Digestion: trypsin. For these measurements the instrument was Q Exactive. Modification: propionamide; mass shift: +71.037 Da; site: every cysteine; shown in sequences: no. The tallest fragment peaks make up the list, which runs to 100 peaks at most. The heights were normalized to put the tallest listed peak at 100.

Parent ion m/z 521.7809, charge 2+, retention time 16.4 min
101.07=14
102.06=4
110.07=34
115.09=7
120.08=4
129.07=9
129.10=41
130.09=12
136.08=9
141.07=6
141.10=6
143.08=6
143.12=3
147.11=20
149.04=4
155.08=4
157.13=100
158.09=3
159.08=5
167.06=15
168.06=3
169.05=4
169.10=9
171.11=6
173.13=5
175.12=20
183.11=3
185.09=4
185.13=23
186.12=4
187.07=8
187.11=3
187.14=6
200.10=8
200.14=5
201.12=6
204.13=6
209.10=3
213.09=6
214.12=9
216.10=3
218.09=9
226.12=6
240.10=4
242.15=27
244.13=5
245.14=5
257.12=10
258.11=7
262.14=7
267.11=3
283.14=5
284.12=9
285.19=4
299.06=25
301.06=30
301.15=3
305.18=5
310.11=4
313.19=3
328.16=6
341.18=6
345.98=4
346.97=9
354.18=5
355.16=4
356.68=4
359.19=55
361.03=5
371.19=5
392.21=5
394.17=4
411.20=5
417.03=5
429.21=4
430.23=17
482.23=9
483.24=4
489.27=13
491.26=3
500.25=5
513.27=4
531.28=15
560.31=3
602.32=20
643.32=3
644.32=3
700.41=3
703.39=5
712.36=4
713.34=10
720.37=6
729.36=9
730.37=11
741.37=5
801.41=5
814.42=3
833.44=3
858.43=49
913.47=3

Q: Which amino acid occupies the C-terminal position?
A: K = lysine.

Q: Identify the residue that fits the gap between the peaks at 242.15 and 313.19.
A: Observed 71.04, residue mass 71.04, matched to alanine (A).

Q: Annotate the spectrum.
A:
147.11: y1+
262.14: y2+
359.19: y3+
430.23: y4+
531.28: y5+
602.32: y6+
730.37: y7+
801.41: y8+
858.43: y9+
185.13: b2+
242.15: b3+
313.19: b4+
129.10: y1-H2O+
130.09: y1-NH3+
244.13: y2-H2O+
341.18: y3-H2O+
712.36: y7-H2O+
713.34: y7-NH3+
356.68: y7-H2O++
157.13: a2+
285.19: a4+
129.07: internal GA
141.10: internal AP-CO
143.12: internal IG-CO
169.10: internal AP
171.11: internal IG
185.09: internal PD-CO
200.10: internal AQ
213.09: internal PD
257.12: internal GAQ
283.14: internal QAT-H2O
284.12: internal APD
301.15: internal QAT
328.16: internal GAQA
101.07: imm(Q)

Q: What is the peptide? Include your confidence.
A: AIGAQATAPDK - 99%

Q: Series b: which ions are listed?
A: b2, b3 and b4.

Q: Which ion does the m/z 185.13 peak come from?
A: The ion at m/z 185.13 is b2+, corresponding to the first 2 residues (AI), charge 1+.

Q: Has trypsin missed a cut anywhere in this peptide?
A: No site was missed.